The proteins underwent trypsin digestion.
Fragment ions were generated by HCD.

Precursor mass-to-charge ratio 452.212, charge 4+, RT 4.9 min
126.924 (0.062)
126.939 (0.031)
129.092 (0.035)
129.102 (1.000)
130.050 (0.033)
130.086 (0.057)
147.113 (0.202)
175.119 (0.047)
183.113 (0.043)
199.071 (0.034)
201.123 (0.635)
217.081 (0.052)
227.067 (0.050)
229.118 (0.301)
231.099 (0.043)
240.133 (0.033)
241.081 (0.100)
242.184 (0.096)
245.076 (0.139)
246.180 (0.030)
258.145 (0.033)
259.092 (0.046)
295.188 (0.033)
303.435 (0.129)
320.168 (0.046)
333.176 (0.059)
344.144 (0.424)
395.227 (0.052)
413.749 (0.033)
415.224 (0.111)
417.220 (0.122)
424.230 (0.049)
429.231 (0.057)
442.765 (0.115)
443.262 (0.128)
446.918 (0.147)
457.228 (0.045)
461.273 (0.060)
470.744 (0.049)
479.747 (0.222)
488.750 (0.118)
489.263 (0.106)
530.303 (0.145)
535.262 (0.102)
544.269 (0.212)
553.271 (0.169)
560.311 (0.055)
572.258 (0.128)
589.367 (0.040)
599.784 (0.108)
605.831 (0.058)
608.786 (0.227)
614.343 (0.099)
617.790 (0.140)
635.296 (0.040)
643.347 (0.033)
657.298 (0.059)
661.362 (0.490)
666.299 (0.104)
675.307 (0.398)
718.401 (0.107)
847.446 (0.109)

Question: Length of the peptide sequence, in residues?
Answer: 15 residues in total.

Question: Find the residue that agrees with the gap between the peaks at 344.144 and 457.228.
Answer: The two peaks differ by 113.084; this matches leucine or isoleucine (L/I), residue mass 113.084.

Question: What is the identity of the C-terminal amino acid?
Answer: Lysine (K)

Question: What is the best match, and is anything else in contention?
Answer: VEDLDEEEEEKKGEK
Assignment confidence: 99%

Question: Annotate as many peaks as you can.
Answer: 129.102 = y1-H2O, 130.086 = y1-NH3, 147.113 = y1, 201.123 = a2, 217.081 = ED-CO internal, 227.067 = ED-H2O internal, 229.118 = b2, 231.099 = EE-CO internal, 241.081 = EE-H2O internal, 245.076 = ED internal, 258.145 = y2-H2O, 259.092 = EE internal, 295.188 = y5++, 333.176 = y3, 344.144 = b3, 415.224 = y7-H2O++, 424.230 = y7++, 429.231 = a4, 443.262 = y4-H2O, 457.228 = b4, 461.273 = y4, 479.747 = y8-H2O++, 488.750 = y8++, 544.269 = y9-H2O++, 553.271 = y9++, 572.258 = b5, 589.367 = y5, 608.786 = y10-H2O++, 617.790 = y10++, 666.299 = y11-H2O++, 675.307 = y11++, 718.401 = y6, 847.446 = y7

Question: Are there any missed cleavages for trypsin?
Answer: The count is 2, after K11 and K12.

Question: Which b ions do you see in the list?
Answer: b2, b3, b4 and b5.

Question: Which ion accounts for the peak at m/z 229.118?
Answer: m/z: 229.118 | Ion: b2 | Description: the first 2 residues (VE), charge 1+

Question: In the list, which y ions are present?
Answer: y1, y3, y4, y5, y6, y7, y8, y9, y10 and y11.